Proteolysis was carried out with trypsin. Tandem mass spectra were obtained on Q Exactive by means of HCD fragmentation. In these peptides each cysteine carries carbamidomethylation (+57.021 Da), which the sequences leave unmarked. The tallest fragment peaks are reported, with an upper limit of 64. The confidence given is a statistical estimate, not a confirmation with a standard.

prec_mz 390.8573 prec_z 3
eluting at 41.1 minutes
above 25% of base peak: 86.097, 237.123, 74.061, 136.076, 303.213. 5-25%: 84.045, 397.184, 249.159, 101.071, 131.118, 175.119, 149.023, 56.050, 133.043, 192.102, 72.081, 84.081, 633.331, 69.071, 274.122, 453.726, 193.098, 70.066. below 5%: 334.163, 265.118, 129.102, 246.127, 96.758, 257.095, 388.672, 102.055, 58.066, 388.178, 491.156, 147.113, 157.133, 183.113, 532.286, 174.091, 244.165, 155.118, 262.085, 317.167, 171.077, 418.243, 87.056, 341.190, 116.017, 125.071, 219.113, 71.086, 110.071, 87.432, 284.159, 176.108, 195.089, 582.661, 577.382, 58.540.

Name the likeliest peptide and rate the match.
#1 TYICTNDKR 99%

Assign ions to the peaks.
a1: 74.06
K-17 immonium: 84.08
L/I immonium: 86.10
N immonium: 87.06
C(cam) immonium: 133.04
Y immonium: 136.08
y1: 175.12
a2: 237.12
internal-IC-28: 246.13
internal-CT: 262.09
b2: 265.12
internal-IC: 274.12
y2: 303.21
y5^2+: 317.17
y6-18^2+: 388.18
y6-17^2+: 388.67
y6^2+: 397.18
y3: 418.24
y7^2+: 453.73
internal-CTND: 491.16
y4: 532.29
y5: 633.33

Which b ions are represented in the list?
b2.